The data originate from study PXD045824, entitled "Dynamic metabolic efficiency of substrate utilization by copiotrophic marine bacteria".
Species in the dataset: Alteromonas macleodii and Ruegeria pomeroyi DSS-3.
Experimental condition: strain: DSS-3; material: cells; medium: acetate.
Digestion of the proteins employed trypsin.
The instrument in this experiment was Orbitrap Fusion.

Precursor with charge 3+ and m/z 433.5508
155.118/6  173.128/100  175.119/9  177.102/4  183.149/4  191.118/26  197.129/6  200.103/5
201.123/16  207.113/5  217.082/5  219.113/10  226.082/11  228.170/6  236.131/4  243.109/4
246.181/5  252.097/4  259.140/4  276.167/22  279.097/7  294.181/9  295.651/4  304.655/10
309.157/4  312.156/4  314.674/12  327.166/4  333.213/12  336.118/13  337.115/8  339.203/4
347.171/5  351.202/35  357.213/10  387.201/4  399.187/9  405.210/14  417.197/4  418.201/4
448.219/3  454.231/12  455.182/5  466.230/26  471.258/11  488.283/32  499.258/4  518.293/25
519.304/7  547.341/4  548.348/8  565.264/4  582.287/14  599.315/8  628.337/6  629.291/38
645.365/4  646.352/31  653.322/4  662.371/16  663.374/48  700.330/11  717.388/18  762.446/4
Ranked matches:
  KVENQAYDGFK | confident
Modifications: none
Elemental formula: C58H87N15O19
Theoretical neutral mass: 1297.6303 Da
Precursor error: +0.2 ppm
Bond coverage: 8 of 10
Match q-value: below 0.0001
From protein: Thiol:disulfide interchange protein, DsbA family (SPO3446, Q5LMW6)
Location: 203-213
Neutral mass: 1297.631 Da
Order not shown by the fragments: K1-V2, F10-K11
Labelled peaks: y5 (629.291), y3 (351.202), y4 (466.230), b5-17 (582.287), internal-YDG (336.118), b4-17 (454.231), y6 (700.330), b4 (471.258), b3 (357.213), y2 (294.181), b5 (599.315), b2 (228.170), b6-17 (653.322), b4(2+) (236.131), b6-17(2+) (327.166), b3-18 (339.203), y4-18 (448.219)